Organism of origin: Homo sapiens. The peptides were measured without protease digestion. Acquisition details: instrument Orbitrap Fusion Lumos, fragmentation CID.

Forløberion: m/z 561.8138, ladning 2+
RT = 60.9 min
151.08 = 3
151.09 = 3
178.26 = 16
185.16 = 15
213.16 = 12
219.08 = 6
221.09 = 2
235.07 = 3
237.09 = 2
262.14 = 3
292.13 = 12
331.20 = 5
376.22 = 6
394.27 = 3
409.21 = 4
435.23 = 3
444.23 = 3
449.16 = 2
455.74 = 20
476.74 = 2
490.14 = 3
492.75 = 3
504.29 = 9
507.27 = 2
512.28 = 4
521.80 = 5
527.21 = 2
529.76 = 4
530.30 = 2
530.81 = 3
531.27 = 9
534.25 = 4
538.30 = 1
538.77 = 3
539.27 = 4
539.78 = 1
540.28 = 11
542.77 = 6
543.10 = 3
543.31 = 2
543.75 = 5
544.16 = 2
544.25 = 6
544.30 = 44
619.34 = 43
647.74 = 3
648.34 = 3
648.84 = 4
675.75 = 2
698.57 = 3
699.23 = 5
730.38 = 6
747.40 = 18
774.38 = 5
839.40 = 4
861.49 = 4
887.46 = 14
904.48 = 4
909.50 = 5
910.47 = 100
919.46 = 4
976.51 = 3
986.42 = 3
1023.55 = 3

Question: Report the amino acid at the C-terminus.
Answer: Residue: lysine (K).

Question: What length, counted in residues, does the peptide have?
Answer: Length: 9 residues.

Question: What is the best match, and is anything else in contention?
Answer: VLYQPLFDK (secure)

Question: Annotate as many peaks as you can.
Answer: y(7) at 910.47, y(5) at 619.34, y(7)^2+ at 455.74, y(6) at 747.40, a(2) at 185.16, internal YQ at 292.13, b(2) at 213.16, b(4) at 504.29, y(6)-17 at 730.38, b(3) at 376.22, y(8)^2+ at 512.28, y(3) at 409.21, b(7) at 861.49, b(8) at 976.51, y(8) at 1023.55, y(2) at 262.14

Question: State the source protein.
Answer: Nucleosome assembly protein 1-like 1 (NAP1L1, P55209), residues 108 to 116.

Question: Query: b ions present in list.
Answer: b2, b3, b4, b7 and b8.

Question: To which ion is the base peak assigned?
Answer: Assignment for m/z 910.47: y(7), i.e. the last 7 residues (YQPLFDK), charge 1+.

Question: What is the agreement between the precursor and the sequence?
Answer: Theoretical m/z 561.8133; mass error +0.8 ppm.